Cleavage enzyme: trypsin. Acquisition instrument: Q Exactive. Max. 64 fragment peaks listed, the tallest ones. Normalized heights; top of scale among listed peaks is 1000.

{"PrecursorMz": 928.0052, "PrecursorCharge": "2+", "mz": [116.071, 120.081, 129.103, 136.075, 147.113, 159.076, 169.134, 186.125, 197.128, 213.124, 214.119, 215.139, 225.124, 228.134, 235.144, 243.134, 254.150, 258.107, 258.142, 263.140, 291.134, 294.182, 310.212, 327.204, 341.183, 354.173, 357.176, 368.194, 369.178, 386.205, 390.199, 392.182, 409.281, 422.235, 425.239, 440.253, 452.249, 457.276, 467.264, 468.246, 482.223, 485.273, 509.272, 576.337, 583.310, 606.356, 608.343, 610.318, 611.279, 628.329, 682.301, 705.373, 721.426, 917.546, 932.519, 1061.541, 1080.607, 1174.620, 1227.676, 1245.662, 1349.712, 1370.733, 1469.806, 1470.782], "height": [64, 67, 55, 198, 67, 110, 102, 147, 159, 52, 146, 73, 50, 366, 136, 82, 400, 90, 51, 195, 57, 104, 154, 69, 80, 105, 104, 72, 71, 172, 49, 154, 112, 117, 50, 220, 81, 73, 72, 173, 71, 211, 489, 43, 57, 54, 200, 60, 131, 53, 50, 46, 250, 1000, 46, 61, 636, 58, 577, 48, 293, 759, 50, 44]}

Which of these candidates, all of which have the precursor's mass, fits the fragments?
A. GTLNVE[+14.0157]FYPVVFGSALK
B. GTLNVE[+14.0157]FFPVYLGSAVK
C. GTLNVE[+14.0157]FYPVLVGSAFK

Answer: C
Match counts for b and y ions: 11 for A, 9 for B and 15 for C.

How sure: 0.90
Labelled peaks: y1 (147.113), y2 (294.182), y4 (452.249), y5 (509.272), y6 (608.343), y7 (721.426), y9 (917.546), y10 (1080.607), y11 (1227.676), y12 (1370.733), y13 (1469.806), b2 (159.076), b4 (386.205), b5 (485.273), b6 (628.329), y1-H2O (129.103), b3-H2O (254.150), b4-H2O (368.194), b4-NH3 (369.178), b5-H2O (467.264), b5-NH3 (468.246), b6-H2O (610.318), a5 (457.276), int(PV-CO) (169.134), int(NV-CO) (186.125), int(PV) (197.128), int(NV) (214.119), int(TL) (215.139), int(VE[+14.0157]-H2O) (225.124), int(LN) (228.134), int(VE[+14.0157]) (243.134), int(E[+14.0157]F-CO) (263.140), int(E[+14.0157]F) (291.134), int(PVL) (310.212), int(LNV) (327.204), int(NVE[+14.0157]) (357.176), int(PVLV) (409.281), imm F (120.081), imm Y (136.075)